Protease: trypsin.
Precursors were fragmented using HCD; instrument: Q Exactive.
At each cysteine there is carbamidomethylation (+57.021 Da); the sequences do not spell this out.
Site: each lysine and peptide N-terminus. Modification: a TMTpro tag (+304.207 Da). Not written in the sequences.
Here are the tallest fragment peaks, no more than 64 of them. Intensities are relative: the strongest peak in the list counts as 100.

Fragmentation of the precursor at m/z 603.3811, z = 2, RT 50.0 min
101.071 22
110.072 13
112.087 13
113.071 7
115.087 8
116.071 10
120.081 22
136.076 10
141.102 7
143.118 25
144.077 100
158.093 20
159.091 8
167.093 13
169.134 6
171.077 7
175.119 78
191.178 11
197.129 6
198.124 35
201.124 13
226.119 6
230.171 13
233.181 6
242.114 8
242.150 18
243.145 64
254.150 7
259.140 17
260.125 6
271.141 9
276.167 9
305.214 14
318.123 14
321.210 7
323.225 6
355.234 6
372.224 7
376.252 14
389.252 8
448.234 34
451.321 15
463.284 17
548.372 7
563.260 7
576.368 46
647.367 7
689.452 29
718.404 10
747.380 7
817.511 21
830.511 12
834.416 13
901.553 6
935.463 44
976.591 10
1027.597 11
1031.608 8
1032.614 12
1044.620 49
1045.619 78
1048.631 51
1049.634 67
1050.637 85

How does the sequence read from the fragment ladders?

Since the precursor at m/z 603.3811 has charge 2+, its neutral mass is 1204.748 Da.

y ions, from the C-terminus, starting at water plus a proton (19.018):
y1 175.119: +156.101 = R
y2 276.167: +101.048 = T
y3 389.252: +113.085 = L/I
y? 830.511: +441.259 = a gap of unknown composition
From the final y ion to the full peptide (MH+): 375.24 = A with the terminal +304.21

Here is the b series, read from the N-terminus and starting from a proton (1.007):
b1 376.252: +375.245 = A with the terminal +304.21
b2 463.284: +87.032 = S
b3 576.368: +113.084 = L/I
b4 689.452: +113.084 = L/I
b5 817.511: +128.059 = Q
From the final b ion to the whole peptide (MH+ minus water): 370.23 = a gap of unknown composition

Record: peptide ASLLQLTR, matched; mass 1204.746 Da, calculated. Note that the steps do not separate L from I.

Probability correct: 99%
Annotated peaks: immonium Q = 101.071, immonium R-NH3 = 112.087, y1-NH3 = 158.093, y1 = 175.119, y2-NH3 = 259.140, y2 = 276.167, cleaved tag = 305.214, int(LLQ) = 355.234, y3-NH3 = 372.224, b1 = 376.252, y3 = 389.252, b2 = 463.284, a3 = 548.372, b3 = 576.368, b4 = 689.452, b5 = 817.511, y7 = 830.511